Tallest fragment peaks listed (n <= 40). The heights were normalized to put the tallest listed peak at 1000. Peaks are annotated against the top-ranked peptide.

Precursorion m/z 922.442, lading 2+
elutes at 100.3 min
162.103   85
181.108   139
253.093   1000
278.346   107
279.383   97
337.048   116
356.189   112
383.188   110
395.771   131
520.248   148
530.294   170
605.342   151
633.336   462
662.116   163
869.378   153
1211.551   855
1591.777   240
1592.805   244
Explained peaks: {"y5": 530.294, "y10": 1211.551, "b2": 253.093, "b5": 520.248, "b6": 633.336, "a6": 605.342}
Likeliest peptide: HDPLGIPFYNC[Carbamidomethyl]PTQGK
Estimated confidence: 90%
Modifications: carbamidomethylation on C11 | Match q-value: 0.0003 | Protein: Acyl-coenzyme A dehydrogenase (B9G79_08260, A0A1Z3N7Y6) | Organism: Bdellovibrio bacteriovorus | Precursor neutral mass: 1842.869 Da | Residues the ladder does not order: H1-D2, P3-G5, P7-C11, P12-K16

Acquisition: Experimental condition: organism: Bdellovibrio bacteriovorus; material: cells; extract: whole cell extract; method: Q Exactive, HCD, 120 min gradient. enzyme=trypsin. Fragmentation was carried out by HCD.